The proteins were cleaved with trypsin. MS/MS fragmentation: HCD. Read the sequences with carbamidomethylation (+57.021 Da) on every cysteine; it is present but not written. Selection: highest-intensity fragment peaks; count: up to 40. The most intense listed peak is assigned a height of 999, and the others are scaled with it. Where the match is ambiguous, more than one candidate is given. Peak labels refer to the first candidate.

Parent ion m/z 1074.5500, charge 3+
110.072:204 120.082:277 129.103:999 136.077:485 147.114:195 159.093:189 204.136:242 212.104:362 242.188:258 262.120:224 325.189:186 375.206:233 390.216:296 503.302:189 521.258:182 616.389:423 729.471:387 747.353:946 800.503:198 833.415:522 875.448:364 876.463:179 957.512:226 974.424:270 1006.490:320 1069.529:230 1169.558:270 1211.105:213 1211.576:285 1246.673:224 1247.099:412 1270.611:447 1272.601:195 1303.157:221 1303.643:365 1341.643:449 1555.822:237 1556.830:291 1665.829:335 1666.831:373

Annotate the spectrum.
120.082	F immonium
129.103	y_1-18
136.077	Y immonium
147.114	y_1
159.093	W immonium
204.136	y_2
212.104	int PN
242.188	b_2
262.120	int FN
325.189	int PNL
375.206	int FNI
390.216	y_3
503.302	b_4
521.258	y_4
616.389	b_5
729.471	b_6
747.353	y_6
800.503	b_7
833.415	y_14^2
875.448	y_7
1006.490	y_8
1169.558	y_9
1211.576	y_20^2
1247.099	y_21^2
1270.611	y_10
1303.643	y_22^2
1341.643	y_11
1556.830	b_13
1665.829	y_14
1666.831	y_14 iso1

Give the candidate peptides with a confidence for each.
IKFNIIASLYDYN[+0.9840]PNLATYMKPEMWGK (0.95)

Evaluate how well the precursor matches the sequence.
The expected m/z is 1074.5398, making the error +9.4 ppm.

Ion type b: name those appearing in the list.
b2, b4, b5, b6, b7 and b13.

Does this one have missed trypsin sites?
The enzyme failed to cut after K2, giving a count of 1.